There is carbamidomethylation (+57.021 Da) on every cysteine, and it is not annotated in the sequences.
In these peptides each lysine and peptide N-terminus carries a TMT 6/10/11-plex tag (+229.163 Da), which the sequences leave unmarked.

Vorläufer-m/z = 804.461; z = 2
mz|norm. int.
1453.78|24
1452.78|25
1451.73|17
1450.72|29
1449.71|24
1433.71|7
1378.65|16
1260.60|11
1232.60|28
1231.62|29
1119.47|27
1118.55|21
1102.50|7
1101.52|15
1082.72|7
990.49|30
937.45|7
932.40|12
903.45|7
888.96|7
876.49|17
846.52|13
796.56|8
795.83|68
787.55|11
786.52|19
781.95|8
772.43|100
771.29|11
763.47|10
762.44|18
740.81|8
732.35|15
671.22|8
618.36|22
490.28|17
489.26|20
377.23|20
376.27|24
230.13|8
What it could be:
1) FLQNNGSELK | confident
Modified residues: only the fixed ones
Explained intensity: 48%
Cleavages seen: 8 of 9
Species: Mus musculus
Stretches of unproven order: S7-E8
Peak annotations: y1 = 376.27; y2 = 489.26; y5 = 762.44; y6 = 876.49; y7 = 990.49; y8 = 1118.55; y9 = 1231.62; b1 = 377.23; b2 = 490.28; b4 = 732.35; b5 = 846.52; b6 = 903.45; b8 = 1119.47; b3 or y3 = 618.36; b8-H2O or y8-NH3 = 1101.52; prec-H2O(2+) = 795.83; y5 M+1 = 763.47

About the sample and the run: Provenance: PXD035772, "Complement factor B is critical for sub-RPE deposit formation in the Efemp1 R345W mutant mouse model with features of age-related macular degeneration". The biological source of the sample is Mus musculus. Digestion enzyme: trypsin. Fragmentation was carried out by CID, with Orbitrap Fusion Lumos as the instrument. The fragment scans are low resolution (about ±0.5 m/z).